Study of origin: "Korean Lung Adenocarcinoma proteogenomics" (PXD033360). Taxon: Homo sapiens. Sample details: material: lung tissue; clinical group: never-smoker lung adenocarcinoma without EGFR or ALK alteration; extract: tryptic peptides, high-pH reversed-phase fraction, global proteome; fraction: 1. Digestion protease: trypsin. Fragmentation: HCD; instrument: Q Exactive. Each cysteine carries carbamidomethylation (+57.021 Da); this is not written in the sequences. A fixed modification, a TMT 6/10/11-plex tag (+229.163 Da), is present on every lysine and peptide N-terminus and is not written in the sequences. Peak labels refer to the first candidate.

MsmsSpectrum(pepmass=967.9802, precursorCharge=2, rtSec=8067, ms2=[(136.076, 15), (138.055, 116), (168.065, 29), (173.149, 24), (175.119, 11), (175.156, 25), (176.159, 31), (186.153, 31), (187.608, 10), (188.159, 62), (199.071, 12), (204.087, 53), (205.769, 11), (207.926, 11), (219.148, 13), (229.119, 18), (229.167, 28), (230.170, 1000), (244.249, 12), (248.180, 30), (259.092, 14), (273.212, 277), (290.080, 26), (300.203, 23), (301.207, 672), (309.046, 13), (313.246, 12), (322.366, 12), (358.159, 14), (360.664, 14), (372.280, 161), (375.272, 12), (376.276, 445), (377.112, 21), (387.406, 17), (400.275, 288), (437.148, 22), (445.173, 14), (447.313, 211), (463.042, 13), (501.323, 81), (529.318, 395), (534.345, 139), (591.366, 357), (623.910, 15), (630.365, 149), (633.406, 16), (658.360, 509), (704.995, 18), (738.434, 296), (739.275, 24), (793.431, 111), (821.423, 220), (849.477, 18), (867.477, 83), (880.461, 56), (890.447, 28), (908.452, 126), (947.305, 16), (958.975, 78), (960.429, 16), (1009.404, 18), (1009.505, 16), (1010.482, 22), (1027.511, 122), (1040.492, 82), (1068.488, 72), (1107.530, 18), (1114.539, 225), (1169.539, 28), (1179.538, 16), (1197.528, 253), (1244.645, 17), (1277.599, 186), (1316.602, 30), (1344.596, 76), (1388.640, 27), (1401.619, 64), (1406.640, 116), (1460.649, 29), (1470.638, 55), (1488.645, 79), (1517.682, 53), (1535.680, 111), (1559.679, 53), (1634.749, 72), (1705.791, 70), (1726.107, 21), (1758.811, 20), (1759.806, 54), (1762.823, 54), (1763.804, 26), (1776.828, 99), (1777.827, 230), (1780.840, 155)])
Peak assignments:
mz,ion
376.276,y1
447.313,y2
534.345,y3
591.366,y4
738.434,y5
867.477,y6
1027.511,y7
1114.539,y8
1277.599,y9
1406.640,y10
1535.680,y11
1634.749,y12
301.207,b1
400.275,b2
529.318,b3
658.360,b4
821.423,b5
908.452,b6
1068.488,b7
1197.528,b8
1344.596,b9
1401.619,b10
1488.645,b11
1559.679,b12
1009.505,y7-H2O
1010.482,y7-NH3
1388.640,y10-H2O
1517.682,y11-H2O
890.447,b6-H2O
1470.638,b11-H2O
273.212,a1
372.280,a2
501.323,a3
630.365,a4
793.431,a5
880.461,a6
1040.492,a7
1169.539,a8
1316.602,a9
1460.649,a11
958.975,parent-H2O^2
229.119,internal VE
259.092,internal EE
290.080,internal CE
358.159,internal VEE
377.112,internal SCE
437.148,internal CEF
136.076,immonium Y
230.170,intact tag
ID: AVEEYSCEFGSAK (0.99)
Modifications: only the fixed ones | Elemental formula: C79[13C]8H133N17[15N]2O28S | Intensity explained: 83% | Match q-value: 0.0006 | Order not fixed by the main ion series: none